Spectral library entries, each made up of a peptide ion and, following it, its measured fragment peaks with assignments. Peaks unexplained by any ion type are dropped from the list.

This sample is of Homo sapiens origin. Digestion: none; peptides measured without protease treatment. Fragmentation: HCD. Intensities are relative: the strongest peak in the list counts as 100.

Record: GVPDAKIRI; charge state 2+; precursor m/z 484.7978
	129.102  100.0 a2
	157.098  10.3 b2
	213.088  31.6 internal PD
	401.291  17.9 y3
	406.754  53.2 y7 2+
	529.382  10.2 y4
	600.421  46.2 y5
	715.449  83.8 y6
	812.496  66.5 y7
Confidence: 0.99